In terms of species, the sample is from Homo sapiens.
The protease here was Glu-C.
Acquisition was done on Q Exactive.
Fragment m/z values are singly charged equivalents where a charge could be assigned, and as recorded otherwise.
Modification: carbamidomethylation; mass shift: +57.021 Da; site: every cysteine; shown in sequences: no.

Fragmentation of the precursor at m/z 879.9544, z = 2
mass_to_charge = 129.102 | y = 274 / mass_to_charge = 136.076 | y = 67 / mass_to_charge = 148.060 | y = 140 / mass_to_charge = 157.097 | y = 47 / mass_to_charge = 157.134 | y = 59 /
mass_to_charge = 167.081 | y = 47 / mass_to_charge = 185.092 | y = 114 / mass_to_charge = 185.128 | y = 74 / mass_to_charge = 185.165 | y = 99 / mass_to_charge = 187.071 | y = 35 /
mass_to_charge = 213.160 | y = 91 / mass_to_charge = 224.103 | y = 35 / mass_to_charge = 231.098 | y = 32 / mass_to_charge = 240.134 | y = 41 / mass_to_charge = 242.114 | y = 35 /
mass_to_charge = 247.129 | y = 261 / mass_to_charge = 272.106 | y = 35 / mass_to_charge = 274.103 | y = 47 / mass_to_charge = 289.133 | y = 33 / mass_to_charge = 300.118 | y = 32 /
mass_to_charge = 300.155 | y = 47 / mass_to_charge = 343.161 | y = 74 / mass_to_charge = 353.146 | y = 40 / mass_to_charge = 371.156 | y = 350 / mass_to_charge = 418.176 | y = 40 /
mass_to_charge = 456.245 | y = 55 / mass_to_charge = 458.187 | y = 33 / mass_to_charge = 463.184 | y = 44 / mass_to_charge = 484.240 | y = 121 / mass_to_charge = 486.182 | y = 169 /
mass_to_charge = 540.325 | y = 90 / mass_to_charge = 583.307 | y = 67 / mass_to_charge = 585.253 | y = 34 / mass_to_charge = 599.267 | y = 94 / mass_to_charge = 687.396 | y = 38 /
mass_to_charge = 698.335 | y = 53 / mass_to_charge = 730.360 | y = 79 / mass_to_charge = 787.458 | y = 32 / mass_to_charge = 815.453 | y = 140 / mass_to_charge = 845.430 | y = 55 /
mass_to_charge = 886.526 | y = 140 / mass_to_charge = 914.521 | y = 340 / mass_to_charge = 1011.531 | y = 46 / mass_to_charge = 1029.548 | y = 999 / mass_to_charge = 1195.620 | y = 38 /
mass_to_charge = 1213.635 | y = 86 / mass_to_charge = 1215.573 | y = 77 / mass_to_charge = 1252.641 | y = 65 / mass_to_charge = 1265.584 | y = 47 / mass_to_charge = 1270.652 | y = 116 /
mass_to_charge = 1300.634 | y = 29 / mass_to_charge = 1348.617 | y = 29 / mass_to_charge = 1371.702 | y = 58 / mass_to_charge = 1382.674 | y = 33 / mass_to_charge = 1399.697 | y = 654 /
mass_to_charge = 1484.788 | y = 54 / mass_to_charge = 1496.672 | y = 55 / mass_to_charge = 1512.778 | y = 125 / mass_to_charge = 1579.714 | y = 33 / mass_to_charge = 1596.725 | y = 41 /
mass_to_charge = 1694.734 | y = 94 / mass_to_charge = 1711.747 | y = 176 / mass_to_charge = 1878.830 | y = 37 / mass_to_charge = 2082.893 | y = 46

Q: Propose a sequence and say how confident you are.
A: ALAQRFQVDPSGEIVE [99%]

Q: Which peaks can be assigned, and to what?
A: 148.060 [y1], 247.129 [y2], 730.360 [y7], 185.128 [b2], 540.325 [b5], 687.396 [b6], 815.453 [b7], 914.521 [b8], 1029.548 [b9], 1213.635 [b11], 1270.652 [b12], 1399.697 [b13], 1512.778 [b14], 1011.531 [b9-H2O], 1195.620 [b11-H2O], 1252.641 [b12-H2O], 1382.674 [b13-NH3], 157.134 [a2], 787.458 [a7], 886.526 [a8], 1371.702 [a13], 1484.788 [a14], 157.097 [internal-PS-CO], 167.081 [internal-PS-H2O], 185.092 [internal-PS], 185.165 [internal-IV-CO], 187.071 [internal-GE], 213.160 [internal-IV], 224.103 [internal-PSG-H2O], 242.114 [internal-PSG], 274.103 [internal-SGE], 300.118 [internal-DPS], 300.155 [internal-GEI], 343.161 [internal-QVD], 371.156 [internal-PSGE], 484.240 [internal-PSGEI], 583.307 [internal-PSGEIV]